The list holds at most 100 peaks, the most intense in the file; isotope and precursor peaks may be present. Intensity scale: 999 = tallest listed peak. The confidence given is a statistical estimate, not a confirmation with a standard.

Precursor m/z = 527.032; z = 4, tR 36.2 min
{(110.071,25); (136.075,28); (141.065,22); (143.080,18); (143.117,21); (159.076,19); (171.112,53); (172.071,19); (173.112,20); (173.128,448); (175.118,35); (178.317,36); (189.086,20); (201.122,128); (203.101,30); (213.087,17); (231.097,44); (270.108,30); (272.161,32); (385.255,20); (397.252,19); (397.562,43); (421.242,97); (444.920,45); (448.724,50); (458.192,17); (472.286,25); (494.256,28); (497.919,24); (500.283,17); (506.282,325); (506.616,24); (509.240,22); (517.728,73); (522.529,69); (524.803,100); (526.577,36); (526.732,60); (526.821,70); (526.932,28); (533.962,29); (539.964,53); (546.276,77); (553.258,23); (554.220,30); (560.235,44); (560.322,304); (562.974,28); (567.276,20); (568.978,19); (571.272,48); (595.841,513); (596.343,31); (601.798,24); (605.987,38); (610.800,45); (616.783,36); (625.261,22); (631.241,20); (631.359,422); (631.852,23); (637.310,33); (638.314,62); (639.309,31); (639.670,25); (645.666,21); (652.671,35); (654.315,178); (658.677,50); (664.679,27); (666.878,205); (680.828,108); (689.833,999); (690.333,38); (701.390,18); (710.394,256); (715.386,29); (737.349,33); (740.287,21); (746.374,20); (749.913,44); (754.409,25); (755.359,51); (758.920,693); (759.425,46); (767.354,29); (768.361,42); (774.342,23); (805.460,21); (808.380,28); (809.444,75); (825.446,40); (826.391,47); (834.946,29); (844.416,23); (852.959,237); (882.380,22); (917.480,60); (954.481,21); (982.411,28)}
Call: IGTESTPSAAAASRPHVSPLR
Estimated confidence: 99%
Mods: none
Formula: C89H149N29O30
Calculated monoisotopic mass: 2104.1025 Da
Intensity explained: 54%
Backbone bonds with an ion: 16 of 20
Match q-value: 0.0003
Observed mass: 2104.099 Da
Residues whose order the peaks leave open: S13-R14, P15-V17, P19-L20
Fragment ions: 110.071 imm H, 141.065 GT-H2O internal, 143.080 AA internal, 143.117 a2, 159.076 GT internal, 171.112 b2, 175.118 y1, 189.086 ST internal, 203.101 TE-CO internal, 213.087 TE-H2O internal, 231.097 TE internal, 272.161 b3, 385.255 y3, 397.562 y11^3+, 421.242 y12^3+, 444.920 y13^3+, 472.286 y4, 506.282 y15^3+, 506.616 y15^3+ iso1, 522.529 prec-H2O^4+, 524.803 y9^2+, 539.964 y16^3+, 560.322 y10^2+, 568.978 y17^3+, 571.272 b6-H2O, 595.841 y11^2+, 596.343 y11^2+ iso1, 631.359 y12^2+, 645.666 y19^3+, 664.679 y20^3+, 666.878 y13^2+, 701.390 y14-H2O^2+, 710.394 y14^2+, 749.913 y15-H2O^2+, 755.359 b8-H2O, 758.920 y15^2+, 759.425 y15^2+ iso1, 805.460 y7, 809.444 y16^2+, 826.391 b9-H2O, 852.959 y17^2+, 917.480 y18^2+

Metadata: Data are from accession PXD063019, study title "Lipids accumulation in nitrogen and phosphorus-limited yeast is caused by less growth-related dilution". The study's record names Yarrowia lipolytica and Rhodotorula toruloides. Recorded for this sample: strain: IFO0880; material: cells; method: label-free data-dependent acquisition, Orbitrap Fusion Lumos. Digest: trypsin. The fragmentation method was HCD.